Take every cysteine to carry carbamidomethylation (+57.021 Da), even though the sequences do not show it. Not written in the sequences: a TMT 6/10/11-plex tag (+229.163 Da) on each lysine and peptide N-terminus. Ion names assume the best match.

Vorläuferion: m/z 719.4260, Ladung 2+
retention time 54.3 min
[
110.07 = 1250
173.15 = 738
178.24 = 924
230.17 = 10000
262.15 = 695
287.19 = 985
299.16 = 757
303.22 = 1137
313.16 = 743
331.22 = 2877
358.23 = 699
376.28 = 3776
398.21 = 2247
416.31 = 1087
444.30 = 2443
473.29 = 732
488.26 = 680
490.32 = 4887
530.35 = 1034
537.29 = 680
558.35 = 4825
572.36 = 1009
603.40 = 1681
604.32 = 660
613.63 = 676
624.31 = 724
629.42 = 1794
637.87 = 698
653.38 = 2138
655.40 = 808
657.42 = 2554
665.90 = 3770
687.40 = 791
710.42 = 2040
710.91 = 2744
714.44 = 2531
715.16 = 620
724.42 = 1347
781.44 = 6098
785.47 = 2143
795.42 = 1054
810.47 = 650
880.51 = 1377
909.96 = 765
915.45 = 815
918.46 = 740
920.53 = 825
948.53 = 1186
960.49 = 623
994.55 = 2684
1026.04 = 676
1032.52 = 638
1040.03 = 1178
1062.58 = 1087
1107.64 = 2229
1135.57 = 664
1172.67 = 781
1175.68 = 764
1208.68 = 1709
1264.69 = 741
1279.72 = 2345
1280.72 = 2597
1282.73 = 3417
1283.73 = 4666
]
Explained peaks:
- 230.17: whole tag
- 781.44: y5
- 490.32: y2
- 558.35: b3
- 376.28: y1
- 331.22: b1
- 710.91: parent-NH3++
- 994.55: y7
- 657.42: b4
- 714.44: b5
- 444.30: b2
- 1107.64: y8
- 785.47: b6
- 653.38: y3
- 710.42: parent-H2O++
- 629.42: a4
- 880.51: y6
- 724.42: y4
- 948.53: b7
- 303.22: a1
- 1062.58: b8
- 416.31: a2
- 530.35: a3
- 473.29: y2-NH3
Sequences that fit:
  TLNVGAYNK (prob. 99%)
Formula: C59[13C]8H110N14[15N]2O18; Precursor mass error: -1.3 ppm; Explained intensity: 58%; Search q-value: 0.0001; Source protein: Palmitoyl-protein thioesterase 1 (PPT1, A0ABI8AIZ6); Protein's organism: Felis catus; Observed mass: 1436.837 Da; Stretches of unproven order: none

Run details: The sample analysed here came from Felis catus. Conditions of this sample: material: kidney medulla. The proteins had been digested by trypsin. The mass spectrometer was Orbitrap Fusion Lumos.